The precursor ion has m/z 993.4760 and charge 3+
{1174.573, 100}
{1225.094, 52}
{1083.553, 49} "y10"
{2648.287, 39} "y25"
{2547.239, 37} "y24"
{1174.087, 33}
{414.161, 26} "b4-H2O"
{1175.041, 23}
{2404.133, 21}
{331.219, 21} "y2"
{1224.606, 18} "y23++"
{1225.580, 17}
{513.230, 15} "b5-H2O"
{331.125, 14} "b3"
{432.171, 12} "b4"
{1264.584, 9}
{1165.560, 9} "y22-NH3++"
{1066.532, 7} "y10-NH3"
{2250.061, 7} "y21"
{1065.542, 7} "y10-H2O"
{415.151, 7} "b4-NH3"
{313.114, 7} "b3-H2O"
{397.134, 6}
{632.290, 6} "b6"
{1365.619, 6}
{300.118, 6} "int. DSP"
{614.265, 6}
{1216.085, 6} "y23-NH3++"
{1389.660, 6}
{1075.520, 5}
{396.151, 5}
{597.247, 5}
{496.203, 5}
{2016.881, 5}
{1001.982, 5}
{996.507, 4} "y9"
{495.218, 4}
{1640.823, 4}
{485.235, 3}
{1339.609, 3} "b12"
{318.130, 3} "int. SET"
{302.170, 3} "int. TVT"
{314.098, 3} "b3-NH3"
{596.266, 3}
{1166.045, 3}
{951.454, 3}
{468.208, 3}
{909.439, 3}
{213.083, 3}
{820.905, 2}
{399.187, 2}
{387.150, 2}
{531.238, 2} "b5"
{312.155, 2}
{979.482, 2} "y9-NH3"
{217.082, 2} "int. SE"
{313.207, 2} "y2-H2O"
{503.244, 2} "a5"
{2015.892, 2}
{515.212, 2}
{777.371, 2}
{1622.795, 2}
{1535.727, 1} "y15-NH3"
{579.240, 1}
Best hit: NSETVTPTFTNFSPVSADSPPTSPADRR, 0.90
Mods: none
Elemental formula: C127H196N36O47
Error: +0.3 ppm
Matched intensity: 48%
Bonds covered: 9 of 27
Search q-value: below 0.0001
Precursor neutral mass: 2977.406 Da
Stretches of unproven order: N1-E3, T8-F12, S13-D18, P20-D26

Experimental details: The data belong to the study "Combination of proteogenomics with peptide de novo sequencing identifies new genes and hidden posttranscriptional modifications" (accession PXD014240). Source species: Sordaria macrospora. Experimental condition: strain: R19027 (wild type); genotype: wild type; genome: PRJNA391581; material: mycelium; time: 7 days; medium: BMM liquid medium; method: trypsin digestion, pH 8. Digestion: trypsin.